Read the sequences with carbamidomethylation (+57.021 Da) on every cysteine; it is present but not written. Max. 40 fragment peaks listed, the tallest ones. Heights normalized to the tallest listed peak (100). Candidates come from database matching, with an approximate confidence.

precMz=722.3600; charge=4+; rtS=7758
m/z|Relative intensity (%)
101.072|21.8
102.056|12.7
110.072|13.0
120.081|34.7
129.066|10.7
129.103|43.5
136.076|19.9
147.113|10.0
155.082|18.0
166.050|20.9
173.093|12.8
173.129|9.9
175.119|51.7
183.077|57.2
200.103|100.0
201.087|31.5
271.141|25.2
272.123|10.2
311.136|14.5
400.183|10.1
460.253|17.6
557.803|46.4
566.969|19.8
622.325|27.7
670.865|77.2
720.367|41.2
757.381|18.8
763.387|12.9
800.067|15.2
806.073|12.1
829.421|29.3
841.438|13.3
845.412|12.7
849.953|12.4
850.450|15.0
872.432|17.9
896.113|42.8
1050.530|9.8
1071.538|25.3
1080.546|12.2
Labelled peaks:
  101.07 imm Q
  102.06 imm E
  120.08 imm F
  129.07 internal-GA
  173.09 internal-AE-CO
  175.12 y1+
  183.08 b2-NH3+
  200.10 b2+
  201.09 internal-AE
  271.14 b3+
  272.12 internal-AEA
  400.18 b4+
  460.25 y4+
  557.80 y10++
  566.97 y15+++
  622.33 y11++
  720.37 y19+++
  829.42 y22+++
  841.44 y15-NH3++
  845.41 y8+
  849.95 y15++
  850.45 y15++ isotope
  872.43 y23+++
  896.11 y24+++
  1071.54 y19-NH3++
Suggested sequence: AQAEAQQPTFDALRDELRGAQEVGER as its M+1 isotope (prob. 0.90)
Monoisotopic mass: 2884.4064 Da | Backbone bonds with an ion: 10 of 25 | Organism: Homo sapiens

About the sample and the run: The sample originates from Homo sapiens. The study maps proteome changes in primary human peripheral blood mononuclear cells after inflammatory stimulation and after treatment of activated cells with the glucocorticoid dexamethasone. This dataset holds the nuclear protein fraction of stimulated, dexamethasone-treated cells from three donors, each split into four fractions and measured twice. Sample details: material: peripheral blood mononuclear cells; treatment: inflammatory stimulation plus dexamethasone; extract: nuclear proteins; method: Q Exactive LC-MS/MS. Digested with trypsin. Fragmented using HCD.